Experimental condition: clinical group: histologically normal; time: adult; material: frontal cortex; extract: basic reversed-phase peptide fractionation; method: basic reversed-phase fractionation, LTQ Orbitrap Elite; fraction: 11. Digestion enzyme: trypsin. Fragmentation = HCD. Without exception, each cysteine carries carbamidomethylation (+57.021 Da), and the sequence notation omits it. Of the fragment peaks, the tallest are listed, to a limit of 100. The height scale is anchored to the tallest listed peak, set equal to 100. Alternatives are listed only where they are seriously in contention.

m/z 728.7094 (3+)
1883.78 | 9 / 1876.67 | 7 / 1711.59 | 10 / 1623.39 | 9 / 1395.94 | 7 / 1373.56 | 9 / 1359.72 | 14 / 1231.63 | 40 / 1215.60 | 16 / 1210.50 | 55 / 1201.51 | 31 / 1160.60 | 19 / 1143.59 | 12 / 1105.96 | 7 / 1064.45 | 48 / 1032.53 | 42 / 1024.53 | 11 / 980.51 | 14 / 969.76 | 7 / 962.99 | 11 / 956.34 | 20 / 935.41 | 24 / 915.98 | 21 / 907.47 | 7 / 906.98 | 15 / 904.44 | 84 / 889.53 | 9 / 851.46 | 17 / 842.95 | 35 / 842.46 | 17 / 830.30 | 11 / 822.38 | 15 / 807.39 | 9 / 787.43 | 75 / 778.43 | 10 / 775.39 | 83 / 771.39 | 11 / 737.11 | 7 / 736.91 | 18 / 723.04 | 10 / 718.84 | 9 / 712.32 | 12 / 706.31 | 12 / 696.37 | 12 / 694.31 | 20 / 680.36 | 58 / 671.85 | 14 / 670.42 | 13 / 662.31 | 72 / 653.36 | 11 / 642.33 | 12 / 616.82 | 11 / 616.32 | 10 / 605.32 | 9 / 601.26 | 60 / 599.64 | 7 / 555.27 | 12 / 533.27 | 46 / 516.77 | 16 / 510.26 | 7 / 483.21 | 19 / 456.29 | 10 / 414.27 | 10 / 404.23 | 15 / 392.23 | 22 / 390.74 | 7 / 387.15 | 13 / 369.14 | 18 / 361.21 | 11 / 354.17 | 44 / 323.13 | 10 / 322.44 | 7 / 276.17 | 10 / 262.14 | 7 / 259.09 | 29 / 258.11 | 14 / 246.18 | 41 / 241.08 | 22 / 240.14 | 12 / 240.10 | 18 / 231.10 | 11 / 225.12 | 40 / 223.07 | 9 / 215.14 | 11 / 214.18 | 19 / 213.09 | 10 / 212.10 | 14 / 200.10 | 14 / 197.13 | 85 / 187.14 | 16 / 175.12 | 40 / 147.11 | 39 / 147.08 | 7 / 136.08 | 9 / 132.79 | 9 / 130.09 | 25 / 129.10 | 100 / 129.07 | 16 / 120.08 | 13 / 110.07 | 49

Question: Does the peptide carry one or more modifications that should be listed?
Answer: Yes. Modification entry: cyclisation to pyroglutamate on the N-terminus.

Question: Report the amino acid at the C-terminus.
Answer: Arginine, R.

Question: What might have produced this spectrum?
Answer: (pyro)-QIEEQTIKAQKELEEQTR
Confidence: secure
Alternatives: -

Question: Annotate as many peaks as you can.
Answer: y1 175.12, int TI-CO 187.14, a2 197.13, int AQ 200.10, int TI 215.14, b2 225.12, int EE-CO 231.10, int EQ-H2O 240.10, int EE-H2O 241.08, int EQ 258.11, int EE 259.09, y2 276.17, b3 354.17, int EEQ-H2O 369.14, int EEQ 387.15, y3 404.23, int TIKA 414.27, int KAQK 456.29, b4 483.21, y8++ 516.77, y4 533.27, y10++ 616.32, y10++ isotope 616.82, y5 662.31, y11-NH3++ 671.85, y11++ 680.36, b6-H2O 694.31, b12-H2O++ 696.37, b6 712.32, p-NH3+++ 723.04, y12++ 736.91, y6 775.39, y13-H2O++ 778.43, y13++ 787.43, b7-H2O 807.39, y14-H2O++ 842.46, y14-NH3++ 842.95, y14++ 851.46, y7 904.44, y15-H2O++ 906.98, y15-NH3++ 907.47, y15++ 915.98, y16++ 980.51, b9 1024.53, y8 1032.53, y9 1160.60, y10 1231.63, y11 1359.72

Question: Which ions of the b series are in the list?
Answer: b2, b3, b4, b6 and b9.

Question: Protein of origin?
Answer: Radixin (RDX, P35241), residues 353 to 370.

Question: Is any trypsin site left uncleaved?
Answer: 2 left uncut: after K8 and K11.